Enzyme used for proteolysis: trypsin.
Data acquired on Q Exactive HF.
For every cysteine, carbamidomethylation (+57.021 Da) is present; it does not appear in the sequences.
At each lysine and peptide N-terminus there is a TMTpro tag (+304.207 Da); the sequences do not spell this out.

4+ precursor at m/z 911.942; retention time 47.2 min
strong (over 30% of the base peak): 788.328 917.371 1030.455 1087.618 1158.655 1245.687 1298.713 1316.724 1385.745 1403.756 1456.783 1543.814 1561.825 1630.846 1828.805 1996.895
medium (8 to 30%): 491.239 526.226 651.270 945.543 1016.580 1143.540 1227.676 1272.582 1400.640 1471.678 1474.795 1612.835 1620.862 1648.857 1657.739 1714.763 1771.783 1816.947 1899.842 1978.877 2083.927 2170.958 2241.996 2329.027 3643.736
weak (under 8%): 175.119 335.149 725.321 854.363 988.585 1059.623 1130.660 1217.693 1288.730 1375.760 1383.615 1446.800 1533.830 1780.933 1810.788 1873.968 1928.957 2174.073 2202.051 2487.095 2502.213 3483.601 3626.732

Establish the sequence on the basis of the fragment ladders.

The 4+ precursor ion, m/z 911.942, has neutral mass 3643.739 Da.

y-ion ladder, read starting at the C-terminus, from H2O plus a proton (19.018):
y1 175.119: +156.101 = R
y2 335.149: +160.030 = C(+57.02)
y(n) 491.239: +156.090 = perhaps R, or G + V (order unknown)
y(n) 651.270: +160.031 = C(+57.02)
y(n) 788.328: +137.058 = H
y(n) 917.371: +129.043 = E
y(n) 1030.455: +113.084 = L/I
y(n) 1143.540: +113.085 = L/I
y(n) 1272.582: +129.042 = E
y(n) 1400.640: +128.058 = Q
y(n) 1471.678: +71.038 = A
y(n) 1657.739: +186.061 = perhaps W, or A + D, or E + G (order unknown)
y(n) 1714.763: +57.024 = G
y(n) 1771.783: +57.020 = G
y(n) 1828.805: +57.022 = G
y(n) 1899.842: +71.037 = A
y(n) 1996.895: +97.053 = P
y(n) 2083.927: +87.032 = S
y(n) 2170.958: +87.031 = S
y(n) 2241.996: +71.038 = A
y(n) 2329.027: +87.031 = S
y(n) 2487.095: +158.068 = perhaps A + S, or G + T (order unknown)
Remaining mass between the last y ion and MH+: 1157.65 = a gap, left open

b series, read from the N-terminus, beginning at a proton (1.007):
b(n) 945.543: +944.536 = a gap, left open
b(n) 1016.580: +71.037 = A
b(n) 1087.618: +71.038 = A
b(n) 1158.655: +71.037 = A
b(n) 1245.687: +87.032 = S
b(n) 1316.724: +71.037 = A
b(n) 1403.756: +87.032 = S
b(n) 1474.795: +71.039 = A
b(n) 1561.825: +87.030 = S
b(n) 1648.857: +87.032 = S
b(n) 1816.947: +168.090 = perhaps A + P (order unknown)
b(n) 1873.968: +57.021 = G
b(n) 2174.073: +300.105 = perhaps H + Y, or N + W (order unknown)
b(n) 2502.213: +328.140 = a gap, left open

Result: [944.536]AAASASASSPAGGG[186.061]AQELLEHC[156.090]CR, incomplete where a mass is shown. L stands for leucine or isoleucine, which have the same mass.

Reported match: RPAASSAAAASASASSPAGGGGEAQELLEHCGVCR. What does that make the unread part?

Gap 944.536 -> (tmtpro)-RPAASSA (944.536)
Gap 186.061 -> GE (186.064)
Gap 156.090 -> GV (156.090)
Its calculated mass is 3643.739 Da, and the precursor gives 3643.739.

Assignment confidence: very high
Interpreted peaks:
* 175.119 = y1
* 335.149 = y2
* 491.239 = y4
* 651.270 = y5
* 788.328 = y6
* 917.371 = y7
* 945.543 = b7
* 988.585 = a8
* 1016.580 = b8
* 1030.455 = y8
* 1059.623 = a9
* 1087.618 = b9
* 1130.660 = a10
* 1143.540 = y9
* 1158.655 = b10
* 1217.693 = a11
* 1227.676 = b11-H2O
* 1245.687 = b11
* 1272.582 = y10
* 1288.730 = a12
* 1298.713 = b12-H2O
* 1316.724 = b12
* 1375.760 = a13
* 1383.615 = y11-NH3
* 1385.745 = b13-H2O
* 1400.640 = y11
* 1403.756 = b13
* 1446.800 = a14
* 1456.783 = b14-H2O
* 1471.678 = y12
* 1474.795 = b14
* 1533.830 = a15
* 1543.814 = b15-H2O
* 1561.825 = b15
* 1620.862 = a16
* 1630.846 = b16-H2O
* 1648.857 = b16
* 1657.739 = y14
* 1714.763 = y15
* 1771.783 = y16
* 1810.788 = y17-H2O
* 1816.947 = b18
* 1828.805 = y17
* 1873.968 = b19
* 1899.842 = y18
* 1978.877 = y19-H2O
* 1996.895 = y19
* 2083.927 = y20
* 2170.958 = y21
* 2174.073 = b23
* 2241.996 = y22
* 2329.027 = y23
* 2487.095 = y25
* 2502.213 = b26